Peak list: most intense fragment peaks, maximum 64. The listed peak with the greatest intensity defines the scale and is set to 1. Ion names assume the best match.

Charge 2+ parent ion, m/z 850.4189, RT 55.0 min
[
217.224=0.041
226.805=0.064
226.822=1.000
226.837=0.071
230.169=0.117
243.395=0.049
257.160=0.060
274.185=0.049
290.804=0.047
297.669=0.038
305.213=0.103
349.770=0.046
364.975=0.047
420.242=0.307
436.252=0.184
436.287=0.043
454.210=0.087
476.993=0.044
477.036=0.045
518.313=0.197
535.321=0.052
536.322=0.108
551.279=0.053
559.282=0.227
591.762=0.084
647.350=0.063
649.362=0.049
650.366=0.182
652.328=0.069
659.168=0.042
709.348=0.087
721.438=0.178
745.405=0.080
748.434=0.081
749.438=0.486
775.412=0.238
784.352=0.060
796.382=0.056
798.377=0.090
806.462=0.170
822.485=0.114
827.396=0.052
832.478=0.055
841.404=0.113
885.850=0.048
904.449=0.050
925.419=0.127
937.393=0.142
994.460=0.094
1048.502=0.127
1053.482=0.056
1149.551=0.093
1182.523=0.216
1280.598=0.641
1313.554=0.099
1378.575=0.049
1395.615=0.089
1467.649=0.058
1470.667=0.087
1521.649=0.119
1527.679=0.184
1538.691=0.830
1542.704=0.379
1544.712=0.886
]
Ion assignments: 257.16 (y2-NH3), 274.19 (y2), 305.21 (cleaved tag), 420.24 (b1), 518.31 (y4), 551.28 (b2), 647.35 (y5), 652.33 (b3), 709.35 (b4), 775.41 (y6), 796.38 (b5), 841.40 (precursor-H2O++), 904.45 (y7), 925.42 (b6), 1048.50 (y9), 1053.48 (b7), 1149.55 (y10), 1182.52 (b8), 1280.60 (y11), 1313.55 (b9)
Top candidate: (tmtpro)-DMTGSEQEMIVR
Reliability: 99%
Other contenders: none close
Mods: a TMTpro tag on the N-terminus; Elemental formula: C63[13C]7H119N17[15N]2O25S2; Calculated monoisotopic mass: 1698.8241 Da; Intensity explained: 29%; Cleavages seen: 10 of 11; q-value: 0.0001; Protein: Uncharacterized protein (Bd0718, Q6MPX1); Location: 540-551; Organism: Bdellovibrio bacteriovorus; Observed mass: 1698.823 Da; Residues whose order the peaks leave open: V11-R12

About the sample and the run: The biological source of the sample is Bdellovibrio bacteriovorus HD100. Conditions of this sample: strain: HD100 and K-12 MG1655; material: cell pellet; genotype: wild type; medium: Ca/HEPES buffer. Cleaved with trypsin. For these measurements the instrument was Orbitrap Fusion Lumos.